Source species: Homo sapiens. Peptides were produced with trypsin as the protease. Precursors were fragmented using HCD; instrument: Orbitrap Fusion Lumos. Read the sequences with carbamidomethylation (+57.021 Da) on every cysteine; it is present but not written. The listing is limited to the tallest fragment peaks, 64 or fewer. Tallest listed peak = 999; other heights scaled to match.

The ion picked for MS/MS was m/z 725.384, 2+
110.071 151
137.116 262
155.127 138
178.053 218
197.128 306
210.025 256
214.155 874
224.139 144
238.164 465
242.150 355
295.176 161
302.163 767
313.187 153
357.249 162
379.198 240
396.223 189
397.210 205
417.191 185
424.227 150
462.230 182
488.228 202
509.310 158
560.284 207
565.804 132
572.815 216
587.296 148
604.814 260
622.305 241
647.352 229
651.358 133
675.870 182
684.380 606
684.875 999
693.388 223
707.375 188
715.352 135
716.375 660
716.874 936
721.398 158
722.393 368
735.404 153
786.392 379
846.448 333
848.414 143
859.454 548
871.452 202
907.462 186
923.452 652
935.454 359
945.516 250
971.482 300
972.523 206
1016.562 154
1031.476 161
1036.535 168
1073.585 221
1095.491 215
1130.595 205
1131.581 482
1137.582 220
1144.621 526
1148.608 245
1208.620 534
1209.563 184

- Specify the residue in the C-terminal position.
  Lysine, i.e. K.

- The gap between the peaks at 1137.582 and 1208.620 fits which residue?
  Subtraction gives 71.038, which matches the residue mass of alanine (A) (71.037).

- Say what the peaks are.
  y1: 155.127
y2: 302.163
y3: 417.191
y4: 488.228
y5: 587.296
y6: 715.352
y7: 786.392
y8: 923.452
y8 2+: 462.230
y9: 1036.535
y10: 1137.582
y11: 1208.620
y11 2+: 604.814
b2: 242.150
b3: 313.187
b11: 1148.608
y1-H2O: 137.116
y2-CH4SO: 238.164
y4-CH4SO: 424.227
y6-CH4SO: 651.358
y7-CH4SO: 722.393
y8-CH4SO: 859.454
y10-CH4SO: 1073.585
y10-H2O 2+: 560.284
y11-CH4SO: 1144.621
y11-CH4SO 2+: 572.815
b2-H2O: 224.139
b3-H2O: 295.176
b4-H2O: 396.223
b4-NH3: 397.210
b5-H2O: 509.310
b6-NH3: 647.352
b8-NH3: 846.448
b9-NH3: 945.516
b10-NH3: 1016.562
b11-H2O: 1130.595
b11-NH3: 1131.581
b11-H2O 2+: 565.804
a2: 214.155
prec-CH4SO 2+: 693.388
prec-H2O 2+: 716.375
prec-NH3 2+: 716.874
Imm-H: 110.071

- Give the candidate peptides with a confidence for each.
  QIATLHAQVADM[+15.9949]K[+8.0142] (confidence 99%)

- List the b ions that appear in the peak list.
  b2, b3 and b11.